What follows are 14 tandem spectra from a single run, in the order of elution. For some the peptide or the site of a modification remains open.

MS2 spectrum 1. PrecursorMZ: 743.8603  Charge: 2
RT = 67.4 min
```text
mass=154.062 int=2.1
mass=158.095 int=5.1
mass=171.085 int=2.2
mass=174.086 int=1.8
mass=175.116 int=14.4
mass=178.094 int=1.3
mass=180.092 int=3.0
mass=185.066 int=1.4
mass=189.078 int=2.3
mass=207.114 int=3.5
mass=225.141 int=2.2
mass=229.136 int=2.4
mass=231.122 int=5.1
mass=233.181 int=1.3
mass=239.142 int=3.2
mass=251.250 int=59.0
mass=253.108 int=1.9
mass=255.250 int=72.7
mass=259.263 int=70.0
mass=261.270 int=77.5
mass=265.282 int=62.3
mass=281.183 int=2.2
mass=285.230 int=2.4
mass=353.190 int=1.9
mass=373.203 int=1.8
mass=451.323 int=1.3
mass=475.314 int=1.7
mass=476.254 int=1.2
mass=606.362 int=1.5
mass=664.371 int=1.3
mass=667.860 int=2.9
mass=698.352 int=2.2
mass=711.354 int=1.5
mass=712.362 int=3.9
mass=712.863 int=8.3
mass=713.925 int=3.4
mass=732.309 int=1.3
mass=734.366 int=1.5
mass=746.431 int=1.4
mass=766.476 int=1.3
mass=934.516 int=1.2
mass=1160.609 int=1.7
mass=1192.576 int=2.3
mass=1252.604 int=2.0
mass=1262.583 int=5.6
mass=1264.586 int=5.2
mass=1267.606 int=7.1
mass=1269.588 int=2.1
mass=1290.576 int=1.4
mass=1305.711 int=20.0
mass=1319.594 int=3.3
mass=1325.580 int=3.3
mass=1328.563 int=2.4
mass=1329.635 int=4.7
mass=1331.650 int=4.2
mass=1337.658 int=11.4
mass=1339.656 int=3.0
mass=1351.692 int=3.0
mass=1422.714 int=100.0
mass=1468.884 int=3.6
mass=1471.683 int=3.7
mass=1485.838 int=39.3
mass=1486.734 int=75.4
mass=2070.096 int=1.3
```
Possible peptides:
* [TMTpro]-GLMGM[Oxidation]C[Carbamidomethyl]VNER	85%
* [TMTpro]-GLM[Oxidation]GMC[Carbamidomethyl]VNER	5%
Positional isomers that this scan does not fully resolve.
Assignments (best match):
m/z 175.116: y(1)
m/z 475.314: b(2)
m/z 606.362: b(3)
m/z 158.095: y(1)-NH3

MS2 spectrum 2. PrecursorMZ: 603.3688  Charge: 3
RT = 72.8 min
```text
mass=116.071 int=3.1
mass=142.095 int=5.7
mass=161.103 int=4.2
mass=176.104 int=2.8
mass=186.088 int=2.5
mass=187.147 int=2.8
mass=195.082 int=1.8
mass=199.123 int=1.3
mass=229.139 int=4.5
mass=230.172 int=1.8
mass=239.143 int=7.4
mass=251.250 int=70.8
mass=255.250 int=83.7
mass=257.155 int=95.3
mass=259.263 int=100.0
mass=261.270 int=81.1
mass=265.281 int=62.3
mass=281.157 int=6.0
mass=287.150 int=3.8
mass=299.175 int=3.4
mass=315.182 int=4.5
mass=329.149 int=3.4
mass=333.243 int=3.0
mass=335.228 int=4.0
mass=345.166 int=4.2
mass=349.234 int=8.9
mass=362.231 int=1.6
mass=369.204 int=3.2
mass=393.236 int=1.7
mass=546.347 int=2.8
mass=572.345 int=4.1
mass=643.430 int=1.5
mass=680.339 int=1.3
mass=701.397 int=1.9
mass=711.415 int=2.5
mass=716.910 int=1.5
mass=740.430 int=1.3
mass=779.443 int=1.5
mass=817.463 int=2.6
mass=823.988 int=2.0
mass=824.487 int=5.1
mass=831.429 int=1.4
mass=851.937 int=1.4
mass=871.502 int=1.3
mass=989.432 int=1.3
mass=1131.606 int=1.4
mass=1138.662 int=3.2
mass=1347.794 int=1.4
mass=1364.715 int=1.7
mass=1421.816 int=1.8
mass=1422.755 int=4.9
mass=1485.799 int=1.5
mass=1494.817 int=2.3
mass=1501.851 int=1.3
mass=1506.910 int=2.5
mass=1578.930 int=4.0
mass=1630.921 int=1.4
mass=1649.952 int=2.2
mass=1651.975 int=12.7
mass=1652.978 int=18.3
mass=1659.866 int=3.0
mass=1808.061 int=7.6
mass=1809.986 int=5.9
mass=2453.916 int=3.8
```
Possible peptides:
* [TMTpro]-QLK[TMTpro]EEQGLVR	90%
Assignments:
m/z 572.345: y(5)
m/z 701.397: y(6)
m/z 546.347: b(2)
m/z 1421.816: b(7)
m/z 711.415: b(7)++
m/z 257.155: y(2)-NH3
m/z 1347.794: b(6)-NH3

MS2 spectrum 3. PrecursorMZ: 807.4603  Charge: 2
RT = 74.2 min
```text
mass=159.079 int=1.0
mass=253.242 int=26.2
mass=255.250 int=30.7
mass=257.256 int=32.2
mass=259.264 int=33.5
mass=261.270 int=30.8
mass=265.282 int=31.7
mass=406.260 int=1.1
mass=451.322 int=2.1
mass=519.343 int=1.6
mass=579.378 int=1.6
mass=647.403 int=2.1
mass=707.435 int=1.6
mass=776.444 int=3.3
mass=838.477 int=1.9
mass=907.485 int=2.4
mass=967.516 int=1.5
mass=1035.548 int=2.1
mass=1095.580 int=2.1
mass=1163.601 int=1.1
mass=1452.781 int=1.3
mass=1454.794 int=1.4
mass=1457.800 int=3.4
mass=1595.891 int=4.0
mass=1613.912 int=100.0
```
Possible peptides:
* [TMTpro]-TIQEMQQK[TMTpro]	90%
Assignments:
m/z 451.322: y(1)
m/z 579.378: y(2)
m/z 707.435: y(3)
m/z 838.477: y(4)
m/z 967.516: y(5)
m/z 1095.580: y(6)
m/z 406.260: b(1)
m/z 519.343: b(2)
m/z 647.403: b(3)
m/z 776.444: b(4)
m/z 907.485: b(5)
m/z 1035.548: b(6)
m/z 1163.601: b(7)
m/z 1613.912: prec

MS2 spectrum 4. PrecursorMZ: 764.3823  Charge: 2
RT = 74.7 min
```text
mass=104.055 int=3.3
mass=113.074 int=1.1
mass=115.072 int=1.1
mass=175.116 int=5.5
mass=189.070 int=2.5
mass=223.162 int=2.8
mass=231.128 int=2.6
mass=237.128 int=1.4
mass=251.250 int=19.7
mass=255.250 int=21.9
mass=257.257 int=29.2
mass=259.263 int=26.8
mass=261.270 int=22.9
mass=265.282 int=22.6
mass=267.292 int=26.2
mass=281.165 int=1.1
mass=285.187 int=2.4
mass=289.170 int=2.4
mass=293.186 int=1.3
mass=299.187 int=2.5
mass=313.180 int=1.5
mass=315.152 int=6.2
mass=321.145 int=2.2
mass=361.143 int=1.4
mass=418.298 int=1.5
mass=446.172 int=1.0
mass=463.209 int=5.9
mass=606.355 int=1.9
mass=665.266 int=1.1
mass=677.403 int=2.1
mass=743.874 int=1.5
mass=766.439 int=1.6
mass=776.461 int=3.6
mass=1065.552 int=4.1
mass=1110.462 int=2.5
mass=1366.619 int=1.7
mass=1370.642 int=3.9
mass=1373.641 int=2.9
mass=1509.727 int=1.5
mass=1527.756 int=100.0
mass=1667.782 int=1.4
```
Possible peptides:
* [TMTpro]-LGMAVSSDQC[Carbamidomethyl]R	90%
Assignments:
m/z 175.116: y(1)
m/z 463.209: y(3)
m/z 665.266: y(5)
m/z 1110.462: y(10)
m/z 418.298: b(1)
m/z 606.355: b(3)
m/z 677.403: b(4)
m/z 776.461: b(5)
m/z 1065.552: b(8)
m/z 1527.756: prec
m/z 104.055: immonium M

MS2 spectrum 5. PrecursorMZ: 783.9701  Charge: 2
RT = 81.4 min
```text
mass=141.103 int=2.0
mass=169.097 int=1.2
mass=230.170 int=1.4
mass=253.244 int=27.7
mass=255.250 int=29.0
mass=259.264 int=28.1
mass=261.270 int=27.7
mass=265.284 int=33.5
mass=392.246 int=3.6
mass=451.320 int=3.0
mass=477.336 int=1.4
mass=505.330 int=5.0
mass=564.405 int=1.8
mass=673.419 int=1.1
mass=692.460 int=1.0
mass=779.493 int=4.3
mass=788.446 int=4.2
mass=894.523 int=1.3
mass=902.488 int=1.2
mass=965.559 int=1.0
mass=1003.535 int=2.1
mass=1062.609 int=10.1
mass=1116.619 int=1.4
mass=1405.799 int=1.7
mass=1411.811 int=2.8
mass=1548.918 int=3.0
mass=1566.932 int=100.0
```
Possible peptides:
* [TMTpro]-SIPADSQIK[TMTpro]	90%
Assignments:
m/z 451.320: y(1)
m/z 564.405: y(2)
m/z 692.460: y(3)
m/z 779.493: y(4)
m/z 894.523: y(5)
m/z 965.559: y(6)
m/z 1062.609: y(7)
m/z 392.246: b(1)
m/z 505.330: b(2)
m/z 673.419: b(4)
m/z 788.446: b(5)
m/z 1003.535: b(7)
m/z 1116.619: b(8)
m/z 477.336: a(2)
m/z 1566.932: prec

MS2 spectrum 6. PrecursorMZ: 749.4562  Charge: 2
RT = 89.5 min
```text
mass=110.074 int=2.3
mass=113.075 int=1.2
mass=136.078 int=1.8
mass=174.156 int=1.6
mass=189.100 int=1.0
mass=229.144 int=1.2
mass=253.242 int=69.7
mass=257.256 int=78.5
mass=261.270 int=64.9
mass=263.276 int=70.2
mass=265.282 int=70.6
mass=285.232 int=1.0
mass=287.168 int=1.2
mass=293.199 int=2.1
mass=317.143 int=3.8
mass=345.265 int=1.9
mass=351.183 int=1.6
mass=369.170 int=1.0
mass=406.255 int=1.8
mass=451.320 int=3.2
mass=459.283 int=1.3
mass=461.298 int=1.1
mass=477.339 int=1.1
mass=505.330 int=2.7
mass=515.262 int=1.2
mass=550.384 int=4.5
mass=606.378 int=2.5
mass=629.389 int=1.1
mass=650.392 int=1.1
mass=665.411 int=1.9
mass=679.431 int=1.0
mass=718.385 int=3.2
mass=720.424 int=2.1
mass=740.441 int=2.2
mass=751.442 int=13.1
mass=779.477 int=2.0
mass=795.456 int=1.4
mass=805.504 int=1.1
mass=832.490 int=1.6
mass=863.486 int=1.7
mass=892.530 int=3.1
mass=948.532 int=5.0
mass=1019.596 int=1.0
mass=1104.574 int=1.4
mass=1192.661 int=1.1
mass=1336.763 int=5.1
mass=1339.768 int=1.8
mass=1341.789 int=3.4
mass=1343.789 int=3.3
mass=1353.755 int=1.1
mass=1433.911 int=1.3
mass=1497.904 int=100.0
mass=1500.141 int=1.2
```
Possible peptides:
* [TMTpro]-TVTGGLDVK[TMTpro]	90%
Assignments:
m/z 451.320: y(1)
m/z 550.384: y(2)
m/z 665.411: y(3)
m/z 892.530: y(6)
m/z 406.255: b(1)
m/z 505.330: b(2)
m/z 606.378: b(3)
m/z 720.424: b(5)
m/z 948.532: b(7)
m/z 477.339: a(2)
m/z 740.441: prec-H2O++
m/z 1497.904: prec

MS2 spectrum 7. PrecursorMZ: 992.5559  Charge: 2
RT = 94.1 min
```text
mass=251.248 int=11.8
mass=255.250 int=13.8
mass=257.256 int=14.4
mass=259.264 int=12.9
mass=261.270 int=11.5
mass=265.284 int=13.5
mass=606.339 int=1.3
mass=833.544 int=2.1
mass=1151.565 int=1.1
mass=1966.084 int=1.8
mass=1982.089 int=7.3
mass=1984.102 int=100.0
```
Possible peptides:
* [TMTpro]-VSDGMQASAPATLK[TMTpro]	60%
* another sequence or form	40%
Assignments:
m/z 833.544: y(5)
m/z 606.339: b(3)
m/z 1151.565: b(9)
m/z 1984.102: prec

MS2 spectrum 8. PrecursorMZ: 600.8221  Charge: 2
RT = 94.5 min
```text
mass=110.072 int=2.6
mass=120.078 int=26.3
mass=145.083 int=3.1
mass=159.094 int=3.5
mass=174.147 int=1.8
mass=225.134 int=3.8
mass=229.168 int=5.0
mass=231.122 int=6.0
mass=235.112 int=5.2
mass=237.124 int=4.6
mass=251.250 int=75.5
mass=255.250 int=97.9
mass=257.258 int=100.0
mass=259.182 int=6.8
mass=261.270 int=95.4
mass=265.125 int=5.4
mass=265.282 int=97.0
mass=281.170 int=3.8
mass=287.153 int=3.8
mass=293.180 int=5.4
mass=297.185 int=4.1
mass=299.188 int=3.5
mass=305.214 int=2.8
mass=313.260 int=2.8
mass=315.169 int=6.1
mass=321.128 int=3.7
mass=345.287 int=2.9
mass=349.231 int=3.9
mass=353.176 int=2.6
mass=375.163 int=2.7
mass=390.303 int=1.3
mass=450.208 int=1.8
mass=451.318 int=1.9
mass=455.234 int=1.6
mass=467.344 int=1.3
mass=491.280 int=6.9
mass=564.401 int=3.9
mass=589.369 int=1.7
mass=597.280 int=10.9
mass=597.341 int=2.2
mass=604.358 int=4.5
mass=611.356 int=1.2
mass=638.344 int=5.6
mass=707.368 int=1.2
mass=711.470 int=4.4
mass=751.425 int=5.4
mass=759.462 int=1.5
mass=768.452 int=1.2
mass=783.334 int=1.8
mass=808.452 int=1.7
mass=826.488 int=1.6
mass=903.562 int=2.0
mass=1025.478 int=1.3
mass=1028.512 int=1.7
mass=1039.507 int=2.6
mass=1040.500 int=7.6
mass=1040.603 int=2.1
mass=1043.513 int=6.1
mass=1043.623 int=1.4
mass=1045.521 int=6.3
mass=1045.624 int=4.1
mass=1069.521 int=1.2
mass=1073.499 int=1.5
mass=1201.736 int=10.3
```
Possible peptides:
* [TMTpro]-IADFGMSR	90%
Assignments:
m/z 450.208: y(4)
m/z 597.280: y(5)
m/z 783.334: y(7)
m/z 604.358: b(3)
m/z 751.425: b(4)
m/z 808.452: b(5)
m/z 390.303: a(1)
m/z 120.078: immonium F
m/z 305.214: whole tag

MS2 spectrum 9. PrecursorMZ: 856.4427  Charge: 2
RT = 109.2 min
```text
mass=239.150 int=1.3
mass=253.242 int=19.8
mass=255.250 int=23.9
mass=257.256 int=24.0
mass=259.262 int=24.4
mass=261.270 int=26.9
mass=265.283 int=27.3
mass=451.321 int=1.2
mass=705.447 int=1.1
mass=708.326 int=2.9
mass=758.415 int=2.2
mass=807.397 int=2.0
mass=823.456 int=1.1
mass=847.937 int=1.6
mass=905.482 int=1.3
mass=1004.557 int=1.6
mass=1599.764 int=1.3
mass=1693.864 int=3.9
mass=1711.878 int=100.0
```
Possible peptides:
* [TMTpro]-C[Carbamidomethyl]NEVFC[Carbamidomethyl]FK[TMTpro]	90%
Assignments:
m/z 451.321: y(1)
m/z 758.415: y(3)
m/z 905.482: y(4)
m/z 1004.557: y(5)
m/z 708.326: b(3)
m/z 807.397: b(4)
m/z 847.937: prec-NH3++
m/z 1711.878: prec

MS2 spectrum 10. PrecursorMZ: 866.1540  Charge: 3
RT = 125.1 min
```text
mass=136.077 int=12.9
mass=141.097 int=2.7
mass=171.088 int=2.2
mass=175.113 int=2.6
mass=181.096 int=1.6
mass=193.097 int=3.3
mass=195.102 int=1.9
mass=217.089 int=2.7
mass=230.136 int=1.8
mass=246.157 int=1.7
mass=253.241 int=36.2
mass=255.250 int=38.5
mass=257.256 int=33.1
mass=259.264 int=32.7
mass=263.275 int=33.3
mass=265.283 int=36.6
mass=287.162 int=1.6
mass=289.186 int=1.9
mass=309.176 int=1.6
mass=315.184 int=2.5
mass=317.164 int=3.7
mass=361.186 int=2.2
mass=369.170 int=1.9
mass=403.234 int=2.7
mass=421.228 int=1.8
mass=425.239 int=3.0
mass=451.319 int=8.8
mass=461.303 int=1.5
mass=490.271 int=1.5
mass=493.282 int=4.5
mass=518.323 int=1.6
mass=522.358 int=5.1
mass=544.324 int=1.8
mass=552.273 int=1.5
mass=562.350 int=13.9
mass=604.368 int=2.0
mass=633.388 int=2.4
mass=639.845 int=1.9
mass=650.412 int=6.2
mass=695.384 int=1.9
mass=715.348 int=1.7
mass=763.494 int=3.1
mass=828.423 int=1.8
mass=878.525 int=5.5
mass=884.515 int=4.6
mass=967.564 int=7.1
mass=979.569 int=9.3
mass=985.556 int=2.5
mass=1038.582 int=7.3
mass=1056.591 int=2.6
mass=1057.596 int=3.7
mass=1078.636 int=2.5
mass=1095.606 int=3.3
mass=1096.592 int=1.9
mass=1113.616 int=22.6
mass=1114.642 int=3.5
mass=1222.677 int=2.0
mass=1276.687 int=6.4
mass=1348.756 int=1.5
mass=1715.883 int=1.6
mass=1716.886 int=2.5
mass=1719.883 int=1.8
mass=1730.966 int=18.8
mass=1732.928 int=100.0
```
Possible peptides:
* [TMTpro]-GVTPPQTAGYIEVTDLQAK[TMTpro]	99%
Assignments:
m/z 451.319: y(1)
m/z 522.358: y(2)
m/z 650.412: y(3)
m/z 763.494: y(4)
m/z 878.525: y(5)
m/z 979.569: y(6)
m/z 1078.636: y(7)
m/z 461.303: b(2)
m/z 562.350: b(3)
m/z 884.515: b(6)
m/z 985.556: b(7)
m/z 1056.591: b(8)
m/z 1113.616: b(9)
m/z 1276.687: b(10)
m/z 633.388: y(3)-NH3
m/z 967.564: b(7)-H2O
m/z 1038.582: b(8)-H2O
m/z 1095.606: b(9)-H2O
m/z 1096.592: b(9)-NH3
m/z 552.273: internal PPQTAG
m/z 136.077: immonium Y

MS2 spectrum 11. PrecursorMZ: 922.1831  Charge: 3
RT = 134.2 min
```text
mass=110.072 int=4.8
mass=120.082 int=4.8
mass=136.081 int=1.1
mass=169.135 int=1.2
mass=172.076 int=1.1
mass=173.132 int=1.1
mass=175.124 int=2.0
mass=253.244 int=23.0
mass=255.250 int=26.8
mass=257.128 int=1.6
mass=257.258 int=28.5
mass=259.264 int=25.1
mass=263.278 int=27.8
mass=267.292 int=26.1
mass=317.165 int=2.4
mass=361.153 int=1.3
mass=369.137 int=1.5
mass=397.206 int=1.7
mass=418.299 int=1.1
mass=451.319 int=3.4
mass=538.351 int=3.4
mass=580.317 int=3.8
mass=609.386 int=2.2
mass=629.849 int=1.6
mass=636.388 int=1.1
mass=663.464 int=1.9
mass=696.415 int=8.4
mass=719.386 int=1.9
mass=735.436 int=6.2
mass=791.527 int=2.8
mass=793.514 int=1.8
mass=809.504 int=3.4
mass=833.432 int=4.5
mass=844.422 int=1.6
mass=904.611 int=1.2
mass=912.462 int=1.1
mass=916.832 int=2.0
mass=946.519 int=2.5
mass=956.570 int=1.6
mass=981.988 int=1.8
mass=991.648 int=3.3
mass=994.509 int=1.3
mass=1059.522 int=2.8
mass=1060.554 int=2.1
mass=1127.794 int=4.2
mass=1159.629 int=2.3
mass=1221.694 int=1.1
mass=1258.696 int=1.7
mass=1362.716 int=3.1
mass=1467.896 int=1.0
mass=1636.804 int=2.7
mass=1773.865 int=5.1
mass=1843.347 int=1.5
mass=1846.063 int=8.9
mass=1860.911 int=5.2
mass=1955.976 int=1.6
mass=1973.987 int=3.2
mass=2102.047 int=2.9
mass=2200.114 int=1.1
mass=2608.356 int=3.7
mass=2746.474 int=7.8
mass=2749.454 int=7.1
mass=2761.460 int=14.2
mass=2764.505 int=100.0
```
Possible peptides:
* [TMTpro]-GFNLEELETNNAHSIQVLK[TMTpro]	90%
Assignments:
m/z 451.319: y(1)
m/z 663.464: y(3)
m/z 791.527: y(4)
m/z 904.611: y(5)
m/z 991.648: y(6)
m/z 994.509: b(6)
m/z 1636.804: b(12)
m/z 1773.865: b(13)
m/z 1860.911: b(14)
m/z 1973.987: b(15)
m/z 2102.047: b(16)
m/z 1955.976: b(15)-H2O
m/z 2764.505: prec
m/z 110.072: immonium H
m/z 120.082: immonium F

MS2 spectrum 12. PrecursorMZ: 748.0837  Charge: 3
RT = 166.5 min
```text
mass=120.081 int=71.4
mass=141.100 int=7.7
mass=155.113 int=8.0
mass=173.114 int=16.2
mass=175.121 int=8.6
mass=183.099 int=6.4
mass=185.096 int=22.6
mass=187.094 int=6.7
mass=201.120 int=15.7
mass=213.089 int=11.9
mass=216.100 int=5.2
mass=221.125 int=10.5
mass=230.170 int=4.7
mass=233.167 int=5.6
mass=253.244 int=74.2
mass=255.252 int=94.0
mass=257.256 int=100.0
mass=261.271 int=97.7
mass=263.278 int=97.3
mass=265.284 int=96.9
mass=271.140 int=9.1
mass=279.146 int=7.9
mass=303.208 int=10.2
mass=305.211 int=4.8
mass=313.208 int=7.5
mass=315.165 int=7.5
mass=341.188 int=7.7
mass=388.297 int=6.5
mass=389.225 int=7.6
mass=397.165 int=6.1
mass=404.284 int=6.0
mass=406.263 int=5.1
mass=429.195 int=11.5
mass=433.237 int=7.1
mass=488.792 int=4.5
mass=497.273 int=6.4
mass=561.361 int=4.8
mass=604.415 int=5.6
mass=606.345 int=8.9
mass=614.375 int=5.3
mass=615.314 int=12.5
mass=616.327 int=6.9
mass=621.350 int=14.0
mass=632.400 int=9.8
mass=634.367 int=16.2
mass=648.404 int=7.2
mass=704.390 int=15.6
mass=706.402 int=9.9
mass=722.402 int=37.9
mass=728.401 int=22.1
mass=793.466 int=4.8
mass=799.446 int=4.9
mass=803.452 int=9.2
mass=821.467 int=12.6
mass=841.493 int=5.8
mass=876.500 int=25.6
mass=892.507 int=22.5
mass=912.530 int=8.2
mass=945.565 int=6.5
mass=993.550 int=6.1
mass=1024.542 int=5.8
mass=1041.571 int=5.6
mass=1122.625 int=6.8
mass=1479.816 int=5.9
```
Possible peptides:
* [TMTpro]-TIDIEPDIEALLSQQPR	90%
Assignments:
m/z 175.121: y(1)
m/z 615.314: y(5)
m/z 728.401: y(6)
m/z 841.493: y(7)
m/z 912.530: y(8)
m/z 1041.571: y(9)
m/z 406.263: b(1)
m/z 634.367: b(3)
m/z 876.500: b(5)
m/z 1024.542: y(9)-NH3

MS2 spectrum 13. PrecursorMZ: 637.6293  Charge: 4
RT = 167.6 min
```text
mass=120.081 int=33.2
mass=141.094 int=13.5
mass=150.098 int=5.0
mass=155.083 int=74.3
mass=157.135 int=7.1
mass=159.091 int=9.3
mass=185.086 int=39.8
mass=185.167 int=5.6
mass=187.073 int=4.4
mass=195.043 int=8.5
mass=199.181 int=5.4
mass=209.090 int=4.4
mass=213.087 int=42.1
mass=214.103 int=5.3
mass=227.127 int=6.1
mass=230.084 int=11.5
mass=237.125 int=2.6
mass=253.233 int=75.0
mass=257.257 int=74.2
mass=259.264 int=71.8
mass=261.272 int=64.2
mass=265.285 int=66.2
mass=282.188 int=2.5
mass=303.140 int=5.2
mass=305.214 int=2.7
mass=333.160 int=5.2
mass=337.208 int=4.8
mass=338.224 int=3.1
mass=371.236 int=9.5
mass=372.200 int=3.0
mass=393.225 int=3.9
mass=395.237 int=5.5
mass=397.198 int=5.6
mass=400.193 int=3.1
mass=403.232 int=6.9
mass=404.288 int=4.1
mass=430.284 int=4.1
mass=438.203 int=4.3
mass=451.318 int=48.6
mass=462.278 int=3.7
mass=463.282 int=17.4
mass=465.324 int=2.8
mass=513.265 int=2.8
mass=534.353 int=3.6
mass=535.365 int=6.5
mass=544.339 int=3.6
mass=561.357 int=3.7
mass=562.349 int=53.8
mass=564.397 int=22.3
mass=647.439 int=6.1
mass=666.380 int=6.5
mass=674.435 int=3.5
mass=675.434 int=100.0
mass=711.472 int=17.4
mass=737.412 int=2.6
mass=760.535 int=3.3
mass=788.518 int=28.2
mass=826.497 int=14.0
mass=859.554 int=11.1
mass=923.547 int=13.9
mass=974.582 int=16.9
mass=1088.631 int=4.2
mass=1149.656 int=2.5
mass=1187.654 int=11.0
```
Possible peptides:
* [TMTpro]-GTVLLADNVIVPGAPDFLK[TMTpro]	99%
Assignments:
m/z 451.318: y(1)
m/z 564.397: y(2)
m/z 711.472: y(3)
m/z 826.497: y(4)
m/z 923.547: y(5)
m/z 462.278: y(5)++
m/z 463.282: b(2)
m/z 562.349: b(3)
m/z 675.434: b(4)
m/z 788.518: b(5)
m/z 859.554: b(6)
m/z 974.582: b(7)
m/z 1088.631: b(8)
m/z 544.339: b(3)-H2O
m/z 534.353: a(3)
m/z 647.439: a(4)
m/z 120.081: immonium F
m/z 305.214: whole tag

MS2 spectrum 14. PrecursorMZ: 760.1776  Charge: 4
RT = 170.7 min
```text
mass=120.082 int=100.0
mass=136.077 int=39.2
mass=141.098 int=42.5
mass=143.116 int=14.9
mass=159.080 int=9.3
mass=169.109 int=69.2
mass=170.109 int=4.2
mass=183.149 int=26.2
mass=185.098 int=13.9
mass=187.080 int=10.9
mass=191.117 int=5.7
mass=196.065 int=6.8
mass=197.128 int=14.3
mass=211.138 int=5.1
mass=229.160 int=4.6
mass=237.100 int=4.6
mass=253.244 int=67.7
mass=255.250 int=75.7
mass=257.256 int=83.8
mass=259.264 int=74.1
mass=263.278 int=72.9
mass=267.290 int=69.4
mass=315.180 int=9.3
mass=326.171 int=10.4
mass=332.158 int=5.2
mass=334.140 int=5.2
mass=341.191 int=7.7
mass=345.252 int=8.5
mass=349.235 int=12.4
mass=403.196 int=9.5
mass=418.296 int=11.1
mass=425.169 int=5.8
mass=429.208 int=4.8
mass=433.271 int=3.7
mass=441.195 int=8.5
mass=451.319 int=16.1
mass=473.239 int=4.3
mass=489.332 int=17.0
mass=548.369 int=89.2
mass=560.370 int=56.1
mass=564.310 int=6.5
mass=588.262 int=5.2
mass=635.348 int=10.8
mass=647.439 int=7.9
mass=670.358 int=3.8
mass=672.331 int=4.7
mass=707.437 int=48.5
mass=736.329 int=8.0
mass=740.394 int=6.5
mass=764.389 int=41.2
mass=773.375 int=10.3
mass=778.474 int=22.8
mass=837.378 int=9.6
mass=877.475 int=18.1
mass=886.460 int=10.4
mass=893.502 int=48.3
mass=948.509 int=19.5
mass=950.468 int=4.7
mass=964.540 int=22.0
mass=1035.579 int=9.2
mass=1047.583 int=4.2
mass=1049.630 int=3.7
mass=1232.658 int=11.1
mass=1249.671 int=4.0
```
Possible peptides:
* [TMTpro]-IAAFADAAVDPIDFPVAPAYAVPK[TMTpro]	99%
Assignments:
m/z 451.319: y(1)
m/z 548.369: y(2)
m/z 647.439: y(3)
m/z 1049.630: y(7)
m/z 418.296: b(1)
m/z 489.332: b(2)
m/z 560.370: b(3)
m/z 707.437: b(4)
m/z 778.474: b(5)
m/z 893.502: b(6)
m/z 964.540: b(7)
m/z 1035.579: b(8)
m/z 1249.671: b(10)
m/z 326.171: internal DPI
m/z 332.158: internal PAY
m/z 334.140: internal FAD
m/z 403.196: internal APAY
m/z 441.195: internal DPID
m/z 473.239: internal PIDF
m/z 120.082: immonium F
m/z 136.077: immonium Y
Likely co-fragmented peptide: [TMTpro]-QMAEIAVNAVLTVADM[Oxidation]ER/3 at m/z 761.07, with b(2) 564.310, b(3) 635.348, y(6) 736.329, b(4) 764.389, y(7) 837.378, b(5) 877.475, b(6) 948.509, b(7) 1047.583, b(9) 1232.658

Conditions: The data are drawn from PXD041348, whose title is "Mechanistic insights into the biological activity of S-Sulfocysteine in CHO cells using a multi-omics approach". Species: Cricetulus griseus. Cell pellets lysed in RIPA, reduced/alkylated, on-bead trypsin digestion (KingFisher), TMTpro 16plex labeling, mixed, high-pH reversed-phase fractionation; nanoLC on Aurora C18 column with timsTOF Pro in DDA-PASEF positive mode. Conditions of this sample: run type: fraction series; strain: CHO-K1 GS; material: cells; extract: tryptic peptides, high pH reversed-phase fraction; fraction: fraction 3. Enzyme: trypsin. MS instrument: timsTOF Pro.